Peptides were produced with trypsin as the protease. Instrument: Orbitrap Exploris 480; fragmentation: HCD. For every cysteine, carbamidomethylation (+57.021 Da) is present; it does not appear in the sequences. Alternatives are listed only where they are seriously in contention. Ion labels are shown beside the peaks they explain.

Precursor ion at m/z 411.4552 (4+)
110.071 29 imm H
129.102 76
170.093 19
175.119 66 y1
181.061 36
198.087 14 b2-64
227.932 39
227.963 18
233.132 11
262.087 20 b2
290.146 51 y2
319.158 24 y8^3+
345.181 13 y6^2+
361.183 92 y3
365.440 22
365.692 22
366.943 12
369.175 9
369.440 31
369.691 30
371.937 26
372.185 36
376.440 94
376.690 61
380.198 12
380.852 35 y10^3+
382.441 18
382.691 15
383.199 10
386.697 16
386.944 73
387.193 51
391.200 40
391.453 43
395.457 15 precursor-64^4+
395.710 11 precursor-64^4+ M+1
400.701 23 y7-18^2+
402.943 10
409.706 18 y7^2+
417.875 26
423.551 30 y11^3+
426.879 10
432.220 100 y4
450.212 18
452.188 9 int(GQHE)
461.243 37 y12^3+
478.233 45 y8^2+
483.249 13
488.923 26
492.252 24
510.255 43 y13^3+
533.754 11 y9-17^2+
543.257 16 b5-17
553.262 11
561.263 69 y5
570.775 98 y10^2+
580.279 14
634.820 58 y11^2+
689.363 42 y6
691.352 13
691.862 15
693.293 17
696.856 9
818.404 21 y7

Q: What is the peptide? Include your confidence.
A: NM(+15.99)LKGQHEKEAADR
ID confidence: 0.99
Lower-ranked matches: none

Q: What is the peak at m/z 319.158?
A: m/z 319.158 corresponds to y8^3+, i.e. the last 8 residues (HEKEAADR), charge 3+.